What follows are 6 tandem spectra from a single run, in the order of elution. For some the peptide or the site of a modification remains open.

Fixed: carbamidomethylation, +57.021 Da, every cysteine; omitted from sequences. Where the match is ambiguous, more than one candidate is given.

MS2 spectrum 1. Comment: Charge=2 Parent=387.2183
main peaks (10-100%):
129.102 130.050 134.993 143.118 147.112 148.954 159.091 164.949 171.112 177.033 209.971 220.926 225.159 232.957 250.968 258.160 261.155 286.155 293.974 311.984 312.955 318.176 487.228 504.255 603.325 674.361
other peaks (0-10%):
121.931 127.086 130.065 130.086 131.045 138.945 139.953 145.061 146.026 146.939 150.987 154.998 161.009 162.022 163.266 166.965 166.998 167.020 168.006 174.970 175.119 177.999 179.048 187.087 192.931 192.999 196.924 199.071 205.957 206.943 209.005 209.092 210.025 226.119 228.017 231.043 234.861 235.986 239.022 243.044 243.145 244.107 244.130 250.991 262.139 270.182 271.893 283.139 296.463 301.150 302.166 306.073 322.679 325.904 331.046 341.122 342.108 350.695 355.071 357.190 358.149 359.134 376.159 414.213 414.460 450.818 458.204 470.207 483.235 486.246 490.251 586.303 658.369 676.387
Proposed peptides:
1. VAVWGNK (prob. 0.99)
Precursor mass error: -1.5 ppm
Peak annotations:
- y1-18, 129.102
- y1-17, 130.086
- a2, 143.118
- y1, 147.112
- Imm-W, 159.091
- b2, 171.112
- y2-18, 243.145
- int. WG, 244.107
- y2-17, 244.130
- int. VW-28, 258.160
- y2, 261.155
- b3, 270.182
- int. VW, 286.155
- y3-17, 301.150
- y5^2, 302.166
- y3, 318.176
- int. AVW, 357.190
- int. WGN, 358.149
- int. AVWG, 414.213
- y4-18, 486.246
- y4-17, 487.228
- y4, 504.255
- y5-17, 586.303
- y5, 603.325
- y6, 674.361

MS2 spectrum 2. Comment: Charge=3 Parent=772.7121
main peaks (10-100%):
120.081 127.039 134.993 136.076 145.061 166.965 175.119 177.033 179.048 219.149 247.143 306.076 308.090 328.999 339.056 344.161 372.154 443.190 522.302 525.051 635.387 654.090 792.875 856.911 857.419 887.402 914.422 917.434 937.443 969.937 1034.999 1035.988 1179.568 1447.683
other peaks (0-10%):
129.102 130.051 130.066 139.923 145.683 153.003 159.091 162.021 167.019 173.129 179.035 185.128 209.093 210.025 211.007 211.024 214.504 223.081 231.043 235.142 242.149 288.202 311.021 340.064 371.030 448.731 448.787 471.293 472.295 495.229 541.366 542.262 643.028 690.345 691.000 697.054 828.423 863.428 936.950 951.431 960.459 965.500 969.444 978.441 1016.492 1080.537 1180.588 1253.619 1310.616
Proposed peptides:
1. FVLQDGAHHMVDSNEISFIR with an M+1 precursor (prob. 0.90)
Peak annotations:
- Imm-F, 120.081
- y1, 175.119
- a2, 219.149
- b2, 247.143
- y2, 288.202
- y4, 522.302
- y5, 635.387
- y13^2, 792.875
- y15^2, 856.911
- y15^2 iso1, 857.419
- y16^2, 914.422
- y8, 965.500
- y17-18^2, 969.444
- y17-17^2, 969.937
- y17^2, 978.441
- y18^2, 1034.999
- y9, 1080.537
- y12, 1447.683

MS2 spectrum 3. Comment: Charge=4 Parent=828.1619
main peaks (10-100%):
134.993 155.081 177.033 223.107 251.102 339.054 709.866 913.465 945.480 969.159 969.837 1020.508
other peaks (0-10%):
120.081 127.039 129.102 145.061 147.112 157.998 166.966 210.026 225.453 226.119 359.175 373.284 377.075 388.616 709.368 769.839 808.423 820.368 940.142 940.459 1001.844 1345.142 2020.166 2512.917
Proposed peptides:
1. SYGPAPGAGHVQEESNLSLQALESRQDDILK (prob. 0.60)
2. something else (prob. 0.40)
Peak annotations:
- y1-18, 129.102
- y1, 147.112
- int. GP, 155.081
- a2, 223.107
- int. GPA, 226.119
- b2, 251.102
- y3, 373.284
- y14^2, 808.423
- y26^3, 945.480
- y27^3, 969.159
- y29^3, 1020.508
- b26-18^2, 1345.142

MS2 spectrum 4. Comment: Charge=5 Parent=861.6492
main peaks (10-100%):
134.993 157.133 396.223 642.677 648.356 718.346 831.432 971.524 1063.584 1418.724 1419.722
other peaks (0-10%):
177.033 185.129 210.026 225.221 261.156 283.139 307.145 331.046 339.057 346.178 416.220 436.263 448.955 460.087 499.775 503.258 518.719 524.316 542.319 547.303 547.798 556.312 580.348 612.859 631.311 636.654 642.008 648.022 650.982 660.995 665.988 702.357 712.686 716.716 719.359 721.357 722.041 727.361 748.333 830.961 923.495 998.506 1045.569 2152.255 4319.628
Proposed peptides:
1. [Acetyl]-YISLIYTNYEAGKDDYVKALPGQLKPFETLLSQNQGGK (prob. 0.60)
2. something else (prob. 0.40)
Peak annotations:
- int. AL-28, 157.133
- int. AL, 185.129
- y3, 261.156
- int. PGQ, 283.139
- int. LPGQ, 396.223
- y8^2, 416.220
- y5, 503.258
- int. PGQLK, 524.316
- y6, 631.311
- y18^3, 648.022
- y18^3 iso1, 648.356
- y7, 718.346
- y8, 831.432
- y18^2, 971.524
- y10, 1045.569
- y20^2, 1063.584
- y13, 1418.724
- y13 iso1, 1419.722

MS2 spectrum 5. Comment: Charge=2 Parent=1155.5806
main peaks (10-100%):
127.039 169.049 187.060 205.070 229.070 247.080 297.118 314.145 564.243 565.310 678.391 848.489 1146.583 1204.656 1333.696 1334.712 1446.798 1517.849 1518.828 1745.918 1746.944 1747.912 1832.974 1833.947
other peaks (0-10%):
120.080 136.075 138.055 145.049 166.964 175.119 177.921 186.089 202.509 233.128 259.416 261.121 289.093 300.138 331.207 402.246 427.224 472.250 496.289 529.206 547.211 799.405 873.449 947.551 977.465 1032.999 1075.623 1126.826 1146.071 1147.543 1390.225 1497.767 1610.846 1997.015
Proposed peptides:
1. QGQYSPMAIEEQVAVIYAGVR with an M+1 precursor (prob. 0.90)
Peak annotations:
- Imm-Y, 136.075
- y1, 175.119
- b2, 186.089
- b3-17, 297.118
- int. PMA, 300.138
- b3, 314.145
- y3, 331.207
- y4, 402.246
- b5-17, 547.211
- b5, 564.243
- y5, 565.310
- y6, 678.391
- y8, 848.489
- y16^2, 873.449
- y9, 947.551
- y10, 1075.623
- parent-18^2, 1146.071
- parent-17^2, 1146.583
- y11, 1204.656
- y12, 1333.696
- y13, 1446.798
- y14, 1517.849
- y16, 1745.918
- y17, 1832.974

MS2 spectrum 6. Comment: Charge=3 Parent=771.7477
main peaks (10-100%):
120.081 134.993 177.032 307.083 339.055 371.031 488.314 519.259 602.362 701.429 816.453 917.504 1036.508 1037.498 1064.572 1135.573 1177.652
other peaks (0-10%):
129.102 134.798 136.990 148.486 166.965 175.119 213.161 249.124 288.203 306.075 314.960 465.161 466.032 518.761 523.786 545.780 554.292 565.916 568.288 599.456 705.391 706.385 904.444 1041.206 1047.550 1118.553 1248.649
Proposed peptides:
1. ENILHVSENVIFTDVNSILR with an M+1 precursor (prob. 0.90)
Peak annotations:
- Imm-F, 120.081
- y1, 175.119
- int. VI, 213.161
- int. FT, 249.124
- y2, 288.203
- y4, 488.314
- b9^2, 518.761
- b9^2 iso1, 519.259
- y9-18^2, 523.786
- b10^2, 568.288
- y5, 602.362
- y6, 701.429
- b6, 706.385
- y7, 816.453
- b8-18, 904.444
- y8, 917.504
- b9, 1036.508
- y9-17, 1047.550
- y9, 1064.572
- b10-17, 1118.553
- b10, 1135.573
- y10, 1177.652
- b11, 1248.649

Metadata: The specimen is from Homo sapiens. Conditions of this sample: strain: HEK293; material: cells; method: affinity purification LC-MS/MS, Q Exactive. Enzyme: trypsin. Frag. method: HCD.